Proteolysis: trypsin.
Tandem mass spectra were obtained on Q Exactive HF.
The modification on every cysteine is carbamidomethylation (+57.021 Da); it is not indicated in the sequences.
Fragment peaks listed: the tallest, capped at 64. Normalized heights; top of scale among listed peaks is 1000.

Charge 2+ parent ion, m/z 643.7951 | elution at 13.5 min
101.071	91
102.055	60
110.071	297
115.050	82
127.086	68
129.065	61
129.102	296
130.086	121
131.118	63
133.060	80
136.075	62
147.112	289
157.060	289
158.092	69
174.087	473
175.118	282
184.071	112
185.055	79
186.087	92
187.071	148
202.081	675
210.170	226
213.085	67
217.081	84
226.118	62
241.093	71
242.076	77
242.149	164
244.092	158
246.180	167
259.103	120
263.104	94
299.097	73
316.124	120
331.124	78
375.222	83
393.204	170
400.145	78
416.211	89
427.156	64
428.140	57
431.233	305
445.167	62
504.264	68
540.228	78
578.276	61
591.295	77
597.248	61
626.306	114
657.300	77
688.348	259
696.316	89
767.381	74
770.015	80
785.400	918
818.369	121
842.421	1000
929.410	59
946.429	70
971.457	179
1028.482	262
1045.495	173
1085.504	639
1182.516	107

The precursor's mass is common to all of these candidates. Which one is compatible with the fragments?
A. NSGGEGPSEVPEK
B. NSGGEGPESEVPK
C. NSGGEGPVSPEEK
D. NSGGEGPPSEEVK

D, peptide NSGGEGPPSEEVK.

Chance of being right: 99%
Ion assignments:
y1: 147.112
y2: 246.180
y3: 375.222
y4: 504.264
y5: 591.295
y6: 688.348
y7: 785.400
y7²⁺: 393.204
y8: 842.421
y9: 971.457
y10: 1028.482
y11: 1085.504
b2: 202.081
b3: 259.103
b4: 316.124
b5: 445.167
y1-H2O: 129.102
y1-NH3: 130.086
b2-H2O: 184.071
b2-NH3: 185.055
b3-H2O: 241.093
b3-NH3: 242.076
b4-NH3: 299.097
b5-H2O: 427.156
b5-NH3: 428.140
a2: 174.087
internal GG: 115.050
internal GE: 187.071
internal SE: 217.081
internal GGE: 244.092
internal SGGE: 331.124
internal PPSEE: 540.228
imm. E: 102.055